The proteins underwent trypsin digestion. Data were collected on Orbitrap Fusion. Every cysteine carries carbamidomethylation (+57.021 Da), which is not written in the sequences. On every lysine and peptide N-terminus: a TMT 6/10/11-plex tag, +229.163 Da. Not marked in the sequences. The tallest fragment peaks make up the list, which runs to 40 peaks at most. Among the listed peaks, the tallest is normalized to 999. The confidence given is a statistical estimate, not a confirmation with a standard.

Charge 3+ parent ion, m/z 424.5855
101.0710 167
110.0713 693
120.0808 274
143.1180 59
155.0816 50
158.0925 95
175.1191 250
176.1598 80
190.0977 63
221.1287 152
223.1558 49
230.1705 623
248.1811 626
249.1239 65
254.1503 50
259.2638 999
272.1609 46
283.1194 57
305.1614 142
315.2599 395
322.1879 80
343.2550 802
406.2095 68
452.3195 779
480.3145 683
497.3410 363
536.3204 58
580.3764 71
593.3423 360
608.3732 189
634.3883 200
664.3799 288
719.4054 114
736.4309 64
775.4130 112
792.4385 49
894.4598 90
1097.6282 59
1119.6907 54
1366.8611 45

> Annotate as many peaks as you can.
* 343.2550 = b_1
* 452.3195 = a_2
* 110.0713 = imm. H
* 480.3145 = b_2
* 230.1705 = whole tag
* 315.2599 = a_1
* 593.3423 = y_5
* 664.3799 = y_6
* 120.0808 = imm. F
* 175.1191 = y_1
* 608.3732 = b_3
* 101.0710 = imm. Q
* 221.1287 = int(TF-CO)
* 305.1614 = y_2-NH3
* 719.4054 = b_5-NH3
* 775.4130 = y_7-NH3
* 158.0925 = y_1-NH3
* 322.1879 = y_2
* 580.3764 = a_3
* 406.2095 = y_3-NH3
* 249.1239 = int(TF)
* 736.4309 = b_5
* 1097.6282 = b_8
* 536.3204 = y_4
* 254.1503 = int(GLT-H2O)
* 792.4385 = y_7
* 272.1609 = int(GLT)

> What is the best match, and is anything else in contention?
* LHQAGLTFR, probability 99%